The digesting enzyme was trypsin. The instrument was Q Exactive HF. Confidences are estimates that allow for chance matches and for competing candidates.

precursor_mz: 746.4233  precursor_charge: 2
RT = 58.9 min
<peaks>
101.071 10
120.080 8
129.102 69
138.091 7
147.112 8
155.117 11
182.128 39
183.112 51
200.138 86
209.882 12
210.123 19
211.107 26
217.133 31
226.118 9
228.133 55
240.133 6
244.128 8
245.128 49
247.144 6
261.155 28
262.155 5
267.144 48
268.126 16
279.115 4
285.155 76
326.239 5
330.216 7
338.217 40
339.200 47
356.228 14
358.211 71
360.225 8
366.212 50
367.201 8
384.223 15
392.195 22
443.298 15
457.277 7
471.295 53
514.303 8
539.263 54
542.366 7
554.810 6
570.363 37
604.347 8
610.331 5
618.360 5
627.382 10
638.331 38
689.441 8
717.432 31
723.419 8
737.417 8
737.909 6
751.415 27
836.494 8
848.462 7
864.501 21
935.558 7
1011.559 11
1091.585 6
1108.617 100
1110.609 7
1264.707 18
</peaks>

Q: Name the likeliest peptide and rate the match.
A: QVGVPFIIVFMNK
Assignment confidence: secure

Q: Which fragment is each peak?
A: 101.071 (a1), 120.080 (F immonium), 129.102 (y1-H2O), 147.112 (y1), 200.138 (a2), 210.123 (b2-H2O), 211.107 (b2-NH3), 217.133 (internal PF-CO), 228.133 (b2), 244.128 (y2-NH3), 245.128 (internal PF), 247.144 (internal VF), 261.155 (y2), 267.144 (b3-H2O), 268.126 (b3-NH3), 279.115 (internal FM), 285.155 (b3), 356.228 (a4), 358.211 (internal PFI), 360.225 (internal IVF), 366.212 (b4-H2O), 384.223 (b4), 392.195 (y3), 457.277 (internal VPFI), 471.295 (internal PFII), 539.263 (y4), 554.810 (y9^2+), 570.363 (internal PFIIV), 604.347 (y10^2+), 610.331 (b6-H2O), 638.331 (y5), 717.432 (internal PFIIVF), 723.419 (b7-H2O), 737.417 (p-H2O^2+), 737.909 (p-NH3^2+), 751.415 (y6), 836.494 (b8-H2O), 864.501 (y7), 1011.559 (y8), 1091.585 (y9-NH3), 1108.617 (y9), 1264.707 (y11)